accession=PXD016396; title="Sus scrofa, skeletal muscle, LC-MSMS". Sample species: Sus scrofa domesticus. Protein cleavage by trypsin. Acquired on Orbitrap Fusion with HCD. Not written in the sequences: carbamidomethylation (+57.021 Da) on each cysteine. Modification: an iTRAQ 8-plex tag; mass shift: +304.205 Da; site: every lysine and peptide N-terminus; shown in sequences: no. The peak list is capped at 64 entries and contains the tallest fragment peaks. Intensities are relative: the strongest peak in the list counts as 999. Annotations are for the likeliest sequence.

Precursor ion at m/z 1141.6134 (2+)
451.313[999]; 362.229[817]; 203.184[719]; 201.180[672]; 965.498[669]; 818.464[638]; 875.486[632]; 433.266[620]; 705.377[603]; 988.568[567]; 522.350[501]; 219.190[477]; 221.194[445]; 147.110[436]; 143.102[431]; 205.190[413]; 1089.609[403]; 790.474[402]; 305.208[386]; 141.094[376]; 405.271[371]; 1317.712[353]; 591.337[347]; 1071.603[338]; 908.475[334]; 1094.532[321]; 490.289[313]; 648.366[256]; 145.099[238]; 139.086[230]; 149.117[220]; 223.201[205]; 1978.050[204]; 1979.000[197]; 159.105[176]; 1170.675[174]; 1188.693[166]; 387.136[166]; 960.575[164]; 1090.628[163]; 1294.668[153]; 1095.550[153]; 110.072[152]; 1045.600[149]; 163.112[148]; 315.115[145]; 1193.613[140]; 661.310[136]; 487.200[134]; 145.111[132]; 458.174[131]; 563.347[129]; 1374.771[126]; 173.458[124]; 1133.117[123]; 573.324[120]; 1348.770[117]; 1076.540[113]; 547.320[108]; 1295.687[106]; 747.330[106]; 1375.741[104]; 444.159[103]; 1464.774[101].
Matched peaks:
  451.313 y1 +K
  522.350 y2 +A
  908.475 y5 +PCE
  965.498 y6 +G
  1094.532 y7 +E
  1193.613 y8 +V
  1294.668 y9 +T
  1464.774 y11 +GL
  362.229 b1 +G
  433.266 b2 +A
  490.289 b3 +G
  591.337 b4 +T
  648.366 b5 +G
  705.377 b6 +G
  818.464 b7 +L
  875.486 b8 +G
  988.568 b9 +L
  1089.609 b10 +T
  1188.693 b11 +V
  1317.712 b12 +E
  1374.771 b13 +G
  1076.540 y7-H2O
  573.324 b4-H2O
  1071.603 b10-H2O
  1170.675 b11-H2O
  405.271 a2
  790.474 a7
  960.575 a9
  1133.117 parent-NH3++
Hits:
  GAGTGGLGLTVEGPCEAK (99%)
Formula: C83[13C]14H164N26[15N]2O32S
Monoisotopic mass: 2281.2198 Da
Precursor error: -3.3 ppm
Share of listed intensity explained: 57%
Backbone bonds with an ion: 15 of 17
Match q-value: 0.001
Neutral mass: 2281.212 Da